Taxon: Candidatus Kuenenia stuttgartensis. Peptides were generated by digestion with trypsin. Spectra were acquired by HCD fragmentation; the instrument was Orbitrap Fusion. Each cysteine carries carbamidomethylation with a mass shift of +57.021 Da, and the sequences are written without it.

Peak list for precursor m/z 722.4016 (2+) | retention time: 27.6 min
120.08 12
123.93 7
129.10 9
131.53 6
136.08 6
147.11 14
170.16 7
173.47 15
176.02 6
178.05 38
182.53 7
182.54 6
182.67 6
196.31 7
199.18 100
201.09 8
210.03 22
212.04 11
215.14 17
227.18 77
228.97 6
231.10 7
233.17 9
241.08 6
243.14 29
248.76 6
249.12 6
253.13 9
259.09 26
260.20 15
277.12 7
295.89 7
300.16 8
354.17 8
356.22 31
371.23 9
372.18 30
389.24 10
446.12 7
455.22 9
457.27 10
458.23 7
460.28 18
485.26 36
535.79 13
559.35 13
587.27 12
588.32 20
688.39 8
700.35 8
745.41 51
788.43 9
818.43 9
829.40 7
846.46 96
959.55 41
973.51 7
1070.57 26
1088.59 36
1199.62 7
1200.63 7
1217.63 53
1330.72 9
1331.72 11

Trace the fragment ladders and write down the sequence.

The 2+ precursor ion, m/z 722.4016, has neutral mass 1442.789 Da.

With water plus a proton (19.018) as the starting point, the y ladder from the C-terminus reads:
y1 147.11: +128.09 = K
y2 260.20: +113.09 = L/I
y3 389.24: +129.04 = E
y4 460.28: +71.04 = A
y5 559.35: +99.07 = V
y6 688.39: +129.04 = E
y7 745.41: +57.02 = G
y8 846.46: +101.05 = T
y9 959.55: +113.09 = L/I
y10 1088.59: +129.04 = E
y11 1217.63: +129.04 = E
y12 1330.72: +113.09 = L/I
From the end of the y ladder to the whole peptide (MH+): 113.08 = L/I

Starting from a proton (1.007), the b series reads from the N-terminus:
b2 227.18: +226.17 = tentatively L/I + L/I
b3 356.22: +129.04 = E
b4 485.26: +129.04 = E

The sequence assigned to this spectrum is ILEEITGEVAEIK, and its computed mass is 1442.787 Da. Telling L from I takes more than these masses.

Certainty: 0.99
Assigned peaks:
  147.11 y1
  260.20 y2
  389.24 y3
  460.28 y4
  559.35 y5
  688.39 y6
  745.41 y7
  846.46 y8
  959.55 y9
  1088.59 y10
  1217.63 y11
  1330.72 y12
  227.18 b2
  356.22 b3
  485.26 b4
  129.10 y1-H2O
  371.23 y3-H2O
  1070.57 y10-H2O
  535.79 y10-H2O++
  1199.62 y11-H2O
  199.18 a2
  457.27 a4
  201.09 int. AE
  215.14 int. IT
  231.10 int. EE-CO
  241.08 int. EE-H2O
  243.14 int. LE
  259.09 int. EE
  300.16 int. EVA
  354.17 int. LEE-H2O
  372.18 int. LEE
  1200.63 y11-H2O isotope
  1331.72 y12 isotope